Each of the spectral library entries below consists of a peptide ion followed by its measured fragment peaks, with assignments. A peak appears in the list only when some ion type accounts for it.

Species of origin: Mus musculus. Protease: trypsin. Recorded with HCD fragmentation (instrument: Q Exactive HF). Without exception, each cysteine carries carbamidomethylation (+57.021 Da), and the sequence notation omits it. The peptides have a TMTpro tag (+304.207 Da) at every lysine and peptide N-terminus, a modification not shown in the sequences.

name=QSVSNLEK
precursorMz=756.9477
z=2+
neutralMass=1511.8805
[305.2143, 591] intact tag | [405.2780, 293] a_1 | [433.2730, 999] b_1 | [451.3200, 967] y_1 | [492.3105, 141] a_2 | [502.2944, 166] b_2-H2O | [520.3053, 615] b_2 | [562.3520, 105] y_2-H2O | [580.3627, 428] y_2 | [591.3786, 283] a_3 |
[601.3630, 198] b_3-H2O | [619.3738, 456] b_3 | [693.4469, 266] y_3 | [706.4054, 237] b_4 | [748.4345, 54] p-NH3(2+) | [792.4523, 60] a_5 | [802.4382, 83] b_5-H2O | [807.4898, 217] y_4 | [820.4489, 498] b_5 | [876.5099, 50] y_5-H2O |
[894.5222, 403] y_5 | [905.5388, 102] a_6 | [933.5331, 279] b_6 | [993.5906, 94] y_6 | [1045.5498, 48] b_7-NH3 | [1062.5742, 276] b_7 | [1080.6272, 182] y_7
Estimated probability: 99%

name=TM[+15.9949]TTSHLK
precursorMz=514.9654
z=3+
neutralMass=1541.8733
[197.1033, 97] internal SH-CO | [207.0878, 31] internal SH-H2O | [223.1554, 107] internal HL-CO | [225.0981, 111] internal SH | [251.1504, 95] internal HL | [305.2144, 160] intact tag | [338.1819, 41] internal SHL | [351.2350, 172] y_3(2+) | [378.2665, 52] a_1 | [406.2621, 287] b_1 |
[451.3199, 999] y_1 | [489.2992, 137] b_2-CH4SO | [553.2980, 112] b_2 | [564.4040, 713] y_2 | [590.3473, 114] b_3-CH4SO | [636.3347, 30] b_3-H2O | [654.3448, 64] b_3 | [691.3948, 152] b_4-CH4SO | [701.4629, 133] y_3 | [755.3929, 71] b_4 |
[778.4267, 249] b_5-CH4SO | [788.4950, 84] y_4 | [814.4281, 39] a_5 | [824.4146, 66] b_5-H2O | [842.4243, 72] b_5 | [889.5417, 31] y_5 | [915.4859, 44] b_6-CH4SO
Estimated probability: 99%

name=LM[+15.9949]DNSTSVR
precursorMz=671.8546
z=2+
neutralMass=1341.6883
[158.0925, 153] y_1-NH3 | [175.1191, 761] y_1 | [305.2144, 703] intact tag | [361.2194, 117] y_3 | [390.3036, 496] a_1 | [418.2985, 660] b_1 | [549.2996, 100] y_5 | [616.3627, 214] b_3-CH4SO | [639.8528, 724] p-CH4SO(2+) | [663.3426, 999] y_6 |
[778.3707, 110] y_7 | [861.4082, 133] y_8-CH4SO
Estimated probability: 99%

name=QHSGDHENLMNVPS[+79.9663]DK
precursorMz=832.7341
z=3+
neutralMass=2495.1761
[246.0911, 33] internal MN | [249.0983, 33] internal HE-H2O | [267.1089, 37] internal HE | [305.2144, 181] intact tag | [363.1411, 45] internal HEN-H2O | [381.1516, 59] internal HEN | [397.1469, 41] internal HSGD | [405.2783, 49] a_1 | [415.2099, 96] b_5(2+) | [433.2731, 231] b_1 |
[451.3200, 469] y_1 | [474.7339, 73] b_6-H2O(2+) | [483.7395, 266] b_6(2+) | [494.2360, 33] internal HENL | [539.2557, 71] b_7-H2O(2+) | [542.3378, 66] a_2 | [548.2607, 371] b_7(2+) | [566.3472, 87] y_2 | [570.3323, 155] b_2 | [596.2772, 201] b_8-H2O(2+) |
[605.2822, 999] b_8(2+) | [629.3699, 36] a_3 | [635.3690, 111] y_3-H3PO4 | [652.8190, 92] b_9-H2O(2+) | [657.3644, 66] b_3 | [661.8243, 382] b_9(2+) | [714.3815, 30] b_4 | [718.3392, 27] b_10-H2O(2+) | [727.3447, 67] b_10(2+) | [732.4216, 640] y_4-H3PO4 |
[775.3616, 55] b_11-H2O(2+) | [775.8555, 76] b_11-NH3(2+) | [784.3660, 180] b_11(2+) | [829.4128, 359] b_5 | [938.4751, 32] a_6 | [966.4712, 62] b_6 | [1095.5157, 36] b_7 | [1209.5536, 31] b_8
Estimated probability: 99%

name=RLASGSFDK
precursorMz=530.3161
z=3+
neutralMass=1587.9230
[120.0811, 829] imm F | [305.2143, 502] intact tag | [323.2251, 533] b_3(2+) | [451.3201, 957] y_1 | [461.3155, 170] b_1 | [557.3729, 439] b_2-NH3 | [566.3471, 683] y_2 | [569.8129, 999] b_8(2+) | [628.4100, 374] b_3-NH3 | [713.4142, 148] y_3 |
[715.4418, 161] b_4-NH3 | [772.4629, 132] b_5-NH3 | [859.4960, 205] b_6-NH3 | [1138.6180, 538] b_8
Estimated probability: 99%

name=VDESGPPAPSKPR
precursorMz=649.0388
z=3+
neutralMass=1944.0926
[175.1191, 377] y_1 | [245.0768, 109] internal DE | [266.1498, 162] internal PPA | [272.1716, 457] y_2 | [305.2145, 535] intact tag | [376.2878, 400] a_1 | [404.2829, 645] b_1 | [444.7830, 108] y_5(2+) | [519.3099, 989] b_2 | [528.8284, 189] y_7(2+) |
[577.3540, 291] y_8(2+) | [605.8651, 159] y_9(2+) | [617.3949, 158] internal PSK | [620.3588, 121] a_3 | [713.9030, 179] y_11(2+) | [735.3851, 304] b_4 | [771.4142, 113] y_12(2+) | [774.3961, 341] b_5-H2O | [792.4064, 999] b_5 | [871.5329, 178] y_5-NH3 |
[888.5589, 905] y_5 | [959.5973, 245] y_6 | [1056.6499, 654] y_7 | [1057.5533, 121] b_8 | [1153.7023, 530] y_8 | [1210.7235, 300] y_9 | [1297.7522, 301] y_10 | [1426.7905, 118] y_11 | [1427.7947, 132] y_11+i | [1541.8241, 172] y_12
Estimated probability: 99%